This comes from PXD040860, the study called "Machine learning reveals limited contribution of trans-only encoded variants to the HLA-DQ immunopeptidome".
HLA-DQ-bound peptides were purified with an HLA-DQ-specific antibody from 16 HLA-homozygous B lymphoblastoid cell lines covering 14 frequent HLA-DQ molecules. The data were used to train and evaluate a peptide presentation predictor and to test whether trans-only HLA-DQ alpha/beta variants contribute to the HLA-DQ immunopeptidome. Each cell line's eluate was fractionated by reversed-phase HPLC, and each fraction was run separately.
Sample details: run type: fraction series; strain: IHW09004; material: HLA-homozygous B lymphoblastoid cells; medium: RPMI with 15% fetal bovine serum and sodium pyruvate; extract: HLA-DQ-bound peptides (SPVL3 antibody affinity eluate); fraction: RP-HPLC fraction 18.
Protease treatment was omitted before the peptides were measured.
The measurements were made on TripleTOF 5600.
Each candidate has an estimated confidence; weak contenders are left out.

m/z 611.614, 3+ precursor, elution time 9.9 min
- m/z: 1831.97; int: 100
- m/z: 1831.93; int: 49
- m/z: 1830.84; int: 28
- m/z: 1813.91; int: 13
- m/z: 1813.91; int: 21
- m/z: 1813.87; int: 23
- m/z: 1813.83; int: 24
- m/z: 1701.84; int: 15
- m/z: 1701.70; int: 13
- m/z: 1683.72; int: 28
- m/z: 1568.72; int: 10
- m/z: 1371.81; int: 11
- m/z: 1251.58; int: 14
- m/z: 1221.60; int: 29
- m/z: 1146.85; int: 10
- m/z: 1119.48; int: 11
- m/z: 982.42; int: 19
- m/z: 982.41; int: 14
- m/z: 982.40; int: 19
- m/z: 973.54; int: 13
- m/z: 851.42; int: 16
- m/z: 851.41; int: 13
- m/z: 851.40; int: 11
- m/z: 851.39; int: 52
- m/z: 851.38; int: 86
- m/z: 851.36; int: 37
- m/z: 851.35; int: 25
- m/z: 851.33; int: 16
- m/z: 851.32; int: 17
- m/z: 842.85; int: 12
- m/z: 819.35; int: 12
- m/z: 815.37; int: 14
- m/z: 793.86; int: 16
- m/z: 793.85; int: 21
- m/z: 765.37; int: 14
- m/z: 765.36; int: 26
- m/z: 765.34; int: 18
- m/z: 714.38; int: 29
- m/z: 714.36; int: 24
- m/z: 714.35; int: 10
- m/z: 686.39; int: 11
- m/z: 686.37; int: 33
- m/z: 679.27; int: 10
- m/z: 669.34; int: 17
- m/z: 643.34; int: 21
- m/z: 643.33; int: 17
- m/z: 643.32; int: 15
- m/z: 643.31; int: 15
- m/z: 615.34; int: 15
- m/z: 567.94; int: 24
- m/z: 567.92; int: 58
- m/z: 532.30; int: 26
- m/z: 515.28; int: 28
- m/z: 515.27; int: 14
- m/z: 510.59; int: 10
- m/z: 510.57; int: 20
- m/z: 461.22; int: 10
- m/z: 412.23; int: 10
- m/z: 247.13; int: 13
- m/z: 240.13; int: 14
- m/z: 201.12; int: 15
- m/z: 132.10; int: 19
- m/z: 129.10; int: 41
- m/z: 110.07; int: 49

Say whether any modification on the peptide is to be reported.
None to report.

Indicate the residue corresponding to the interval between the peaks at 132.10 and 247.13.
The two peaks differ by 115.03; this matches aspartate (D), residue mass 115.03.

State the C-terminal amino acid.
Leucine or isoleucine, symbol L/I.

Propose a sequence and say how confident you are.
RPGGFQAHYRDEDGDL, 99%

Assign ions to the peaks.
110.07 immonium H | 132.10 y1 | 247.13 y2 | 515.28 b5 | 615.34 a6 | 643.31 b11(2+) | 643.33 b6 | 686.37 a7 | 714.38 b7 | 765.34 b13(2+) | 793.86 b14(2+) | 819.35 y7 | 842.85 b15-NH3(2+) | 851.38 b15(2+) | 851.42 b8 | 982.41 y8 | 1119.48 y9 | 1568.72 b14-H2O | 1683.72 b15-H2O | 1701.70 b15

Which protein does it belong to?
Sequestosome-1 (SQSTM1, Q13501), residues 59 to 74.

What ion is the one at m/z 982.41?
You are looking at y8 at m/z 982.41, which corresponds to the last 8 residues (YRDEDGDL), charge 1+.